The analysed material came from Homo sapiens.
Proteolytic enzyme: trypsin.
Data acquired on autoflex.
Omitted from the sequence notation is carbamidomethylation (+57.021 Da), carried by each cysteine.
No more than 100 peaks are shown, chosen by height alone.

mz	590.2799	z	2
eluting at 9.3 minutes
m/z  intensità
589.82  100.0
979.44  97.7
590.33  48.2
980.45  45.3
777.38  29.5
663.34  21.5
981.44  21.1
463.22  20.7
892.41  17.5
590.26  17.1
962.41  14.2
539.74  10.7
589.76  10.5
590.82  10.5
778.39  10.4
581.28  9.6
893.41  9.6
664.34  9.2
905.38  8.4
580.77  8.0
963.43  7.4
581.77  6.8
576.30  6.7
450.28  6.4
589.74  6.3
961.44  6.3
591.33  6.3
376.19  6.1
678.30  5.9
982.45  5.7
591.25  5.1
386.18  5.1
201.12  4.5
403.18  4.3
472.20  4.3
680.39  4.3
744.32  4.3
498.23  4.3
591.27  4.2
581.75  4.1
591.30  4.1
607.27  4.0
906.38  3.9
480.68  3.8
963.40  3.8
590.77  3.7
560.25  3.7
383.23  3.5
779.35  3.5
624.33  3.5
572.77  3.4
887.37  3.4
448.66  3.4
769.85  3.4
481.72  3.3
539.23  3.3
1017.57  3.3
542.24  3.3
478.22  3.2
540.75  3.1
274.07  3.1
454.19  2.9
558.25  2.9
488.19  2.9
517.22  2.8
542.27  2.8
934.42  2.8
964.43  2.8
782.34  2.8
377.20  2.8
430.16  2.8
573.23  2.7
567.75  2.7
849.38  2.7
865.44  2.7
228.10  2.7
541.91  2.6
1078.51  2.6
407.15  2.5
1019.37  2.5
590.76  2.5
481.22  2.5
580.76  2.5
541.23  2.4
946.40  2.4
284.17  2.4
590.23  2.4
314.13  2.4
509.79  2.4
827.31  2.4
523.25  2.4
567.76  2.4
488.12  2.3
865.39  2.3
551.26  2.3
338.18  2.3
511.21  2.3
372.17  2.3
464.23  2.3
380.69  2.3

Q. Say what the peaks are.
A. 201.12 b2, 376.19 y3, 377.20 y3 M+1, 380.69 y7-NH3(2+), 403.18 b4, 463.22 y4, 464.23 y4 M+1, 481.22 y9-H2O(2+), 481.72 y9-NH3(2+), 517.22 b5, 576.30 y5, 581.28 precursor-H2O(2+), 581.77 precursor-H2O(2+) M+1, 663.34 y6, 664.34 y6 M+1, 777.38 y7, 778.39 y7 M+1, 892.41 y8, 893.41 y8 M+1, 961.44 y9-H2O, 962.41 y9-NH3, 979.44 y9, 980.45 y9 M+1, 1078.51 y10

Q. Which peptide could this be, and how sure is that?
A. TVSDNSLSNSR (high)

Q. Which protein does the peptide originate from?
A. Formin-binding protein 1 (FNBP1, Q96RU3), residues 294 to 304.

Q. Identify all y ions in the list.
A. y3, y4, y5, y6, y7, y8, y9 and y10.

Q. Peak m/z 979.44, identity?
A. m/z 979.44 is assigned as y9, that is, the last 9 residues (SDNSLSNSR), charge 1+.

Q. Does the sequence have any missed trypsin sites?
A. No, none.